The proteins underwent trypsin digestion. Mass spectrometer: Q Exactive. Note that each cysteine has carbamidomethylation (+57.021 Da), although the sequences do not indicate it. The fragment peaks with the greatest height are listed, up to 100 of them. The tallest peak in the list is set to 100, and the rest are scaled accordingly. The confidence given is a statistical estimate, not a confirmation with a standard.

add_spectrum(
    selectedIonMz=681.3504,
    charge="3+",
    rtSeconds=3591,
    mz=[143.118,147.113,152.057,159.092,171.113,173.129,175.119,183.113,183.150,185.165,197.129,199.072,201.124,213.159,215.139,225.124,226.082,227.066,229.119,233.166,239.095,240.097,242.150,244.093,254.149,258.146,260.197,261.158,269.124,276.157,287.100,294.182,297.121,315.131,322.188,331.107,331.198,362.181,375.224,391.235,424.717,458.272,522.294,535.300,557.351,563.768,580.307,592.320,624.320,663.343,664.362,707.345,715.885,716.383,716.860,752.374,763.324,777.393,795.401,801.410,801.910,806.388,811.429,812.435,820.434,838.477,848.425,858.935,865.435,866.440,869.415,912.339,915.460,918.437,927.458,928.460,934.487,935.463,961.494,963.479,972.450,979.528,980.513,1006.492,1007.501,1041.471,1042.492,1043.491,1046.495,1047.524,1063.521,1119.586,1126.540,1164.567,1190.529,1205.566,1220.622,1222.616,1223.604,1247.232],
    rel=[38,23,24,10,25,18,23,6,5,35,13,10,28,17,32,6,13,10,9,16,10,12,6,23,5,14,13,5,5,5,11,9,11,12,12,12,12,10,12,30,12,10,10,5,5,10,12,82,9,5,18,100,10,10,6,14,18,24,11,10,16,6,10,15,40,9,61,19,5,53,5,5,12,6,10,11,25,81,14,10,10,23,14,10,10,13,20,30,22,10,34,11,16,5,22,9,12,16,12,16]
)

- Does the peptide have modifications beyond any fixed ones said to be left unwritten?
  Modifications to report: none.

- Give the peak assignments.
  {"175.119": "y1 +R", "322.188": "y2 +F", "535.300": "y4 +NV", "592.320": "y5 +G", "707.345": "y6 +D", "820.434": "y7 +L", "935.463": "y8 +D", "1063.521": "y9 +Q", "624.320": "y11^2+ +AL", "580.307": "b5", "795.401": "b7 +TN", "866.440": "b8 +A", "979.528": "b9 +L", "1222.616": "b11 +QD", "918.437": "y8-NH3", "1046.495": "y9-NH3", "225.124": "b2-H2O", "663.343": "b6-H2O", "777.393": "b7-H2O", "848.425": "b8-H2O", "424.717": "b8-H2O^2+", "1205.566": "b11-NH3", "716.860": "b13-H2O^2+", "215.139": "a2", "173.129": "int LS-CO", "183.113": "int LS-H2O", "201.124": "int LS", "229.119": "int DL", "242.150": "int LQ", "244.093": "int QD", "287.100": "int DGN"}

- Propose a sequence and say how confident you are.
  * ELSLHTNALQDLDGNVFR [confident, 99%]